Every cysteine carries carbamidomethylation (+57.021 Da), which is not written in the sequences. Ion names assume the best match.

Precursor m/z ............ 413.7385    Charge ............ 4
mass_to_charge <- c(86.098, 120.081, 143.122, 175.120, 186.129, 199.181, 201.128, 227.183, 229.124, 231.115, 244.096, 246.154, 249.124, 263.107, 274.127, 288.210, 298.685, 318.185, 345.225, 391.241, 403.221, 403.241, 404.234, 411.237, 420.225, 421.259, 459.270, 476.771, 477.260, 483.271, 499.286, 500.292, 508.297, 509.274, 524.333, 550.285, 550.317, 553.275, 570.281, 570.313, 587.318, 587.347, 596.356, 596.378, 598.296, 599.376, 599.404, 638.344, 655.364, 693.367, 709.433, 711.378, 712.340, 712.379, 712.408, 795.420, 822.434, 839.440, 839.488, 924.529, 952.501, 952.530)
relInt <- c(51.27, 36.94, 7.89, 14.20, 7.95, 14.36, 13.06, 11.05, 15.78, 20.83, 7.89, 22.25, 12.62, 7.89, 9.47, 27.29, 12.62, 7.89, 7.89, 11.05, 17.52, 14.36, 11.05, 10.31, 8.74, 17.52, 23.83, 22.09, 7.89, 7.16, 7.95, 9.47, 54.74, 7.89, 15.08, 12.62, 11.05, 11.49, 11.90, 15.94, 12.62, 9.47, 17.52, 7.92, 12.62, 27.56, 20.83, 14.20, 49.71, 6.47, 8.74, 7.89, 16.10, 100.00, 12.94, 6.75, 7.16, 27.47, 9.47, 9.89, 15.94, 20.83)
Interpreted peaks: immonium L/I 86.098, y1 175.120, b2 244.096, y2 246.154, y3 345.225, b7(2+) 420.225, y4 459.270, b8(2+) 476.771, RPTQ internal 483.271, y5-NH3 570.313, y5 587.318, b6-H2O 693.367, b6 711.378, b7 839.440, y8-NH3 924.529, b8 952.530
Hits:
* DQLRPTQLLQNVAR (very strong)
Molecular formula: C70H122N24O22
Share of listed intensity explained: 26%
Cleavages seen: 9 of 13
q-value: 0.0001
Protein: Myoferlin (MYOF, Q9NZM1)
Position in protein: 1669-1682
Taxon: Homo sapiens

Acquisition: This sample is of Homo sapiens origin. Protein cleavage by trypsin. Instrument: TripleTOF 5600.